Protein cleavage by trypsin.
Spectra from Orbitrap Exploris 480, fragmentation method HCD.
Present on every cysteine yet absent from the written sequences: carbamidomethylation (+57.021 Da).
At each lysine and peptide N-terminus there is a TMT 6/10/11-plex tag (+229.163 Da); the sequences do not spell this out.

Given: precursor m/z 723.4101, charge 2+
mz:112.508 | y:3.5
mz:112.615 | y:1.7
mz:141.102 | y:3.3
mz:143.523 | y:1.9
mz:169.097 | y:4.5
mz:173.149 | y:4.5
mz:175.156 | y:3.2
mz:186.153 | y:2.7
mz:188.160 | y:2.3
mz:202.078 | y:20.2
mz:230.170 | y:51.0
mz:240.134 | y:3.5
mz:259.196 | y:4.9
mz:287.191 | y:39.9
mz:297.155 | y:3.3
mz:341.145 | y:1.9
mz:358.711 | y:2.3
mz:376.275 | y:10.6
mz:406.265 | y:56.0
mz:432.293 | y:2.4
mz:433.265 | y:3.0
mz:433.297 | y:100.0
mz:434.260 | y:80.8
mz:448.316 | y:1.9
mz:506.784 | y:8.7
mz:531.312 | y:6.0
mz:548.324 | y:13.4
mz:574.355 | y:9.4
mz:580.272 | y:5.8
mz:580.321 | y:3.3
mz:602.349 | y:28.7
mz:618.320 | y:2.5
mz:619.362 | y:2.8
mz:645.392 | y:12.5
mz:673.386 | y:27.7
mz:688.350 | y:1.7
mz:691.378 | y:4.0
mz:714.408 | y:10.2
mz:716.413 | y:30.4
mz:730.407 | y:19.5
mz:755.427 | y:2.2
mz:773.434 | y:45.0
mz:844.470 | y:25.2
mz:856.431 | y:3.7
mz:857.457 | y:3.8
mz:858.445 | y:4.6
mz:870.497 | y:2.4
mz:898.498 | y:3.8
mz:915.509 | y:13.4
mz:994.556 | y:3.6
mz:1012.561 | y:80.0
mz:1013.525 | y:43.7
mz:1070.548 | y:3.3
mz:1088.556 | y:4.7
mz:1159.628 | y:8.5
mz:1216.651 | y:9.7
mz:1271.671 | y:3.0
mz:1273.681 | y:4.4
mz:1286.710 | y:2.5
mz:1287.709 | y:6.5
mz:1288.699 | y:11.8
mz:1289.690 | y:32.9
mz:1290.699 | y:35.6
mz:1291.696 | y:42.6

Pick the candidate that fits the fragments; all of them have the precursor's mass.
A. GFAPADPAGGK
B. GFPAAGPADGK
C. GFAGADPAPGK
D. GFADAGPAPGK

B. b and y ions with a match: 14 for A, 22 for B, 10 for C and 10 for D.

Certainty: almost certain, 99%
Marked peaks: 376.275 [y1+] | 433.297 [y2+] | 548.324 [y3+] | 619.362 [y4+] | 716.413 [y5+] | 358.711 [y5++] | 773.434 [y6+] | 844.470 [y7+] | 915.509 [y8+] | 1012.561 [y9+] | 506.784 [y9++] | 1159.628 [y10+] | 580.321 [y10++] | 287.191 [b1+] | 434.260 [b2+] | 531.312 [b3+] | 602.349 [b4+] | 673.386 [b5+] | 730.407 [b6+] | 898.498 [b8+] | 1013.525 [b9+] | 1070.548 [b10+] | 755.427 [y6-H2O+] | 994.556 [y9-H2O+] | 259.196 [a1+] | 406.265 [a2+] | 574.355 [a4+] | 645.392 [a5+] | 870.497 [a8+] | 714.408 [precursor-H2O++] | 141.102 [int. PA-CO] | 169.097 [int. PA] | 240.134 [int. PAA] | 297.155 [int. PAAG] | 341.145 [int. GPAD] | 230.170 [whole tag]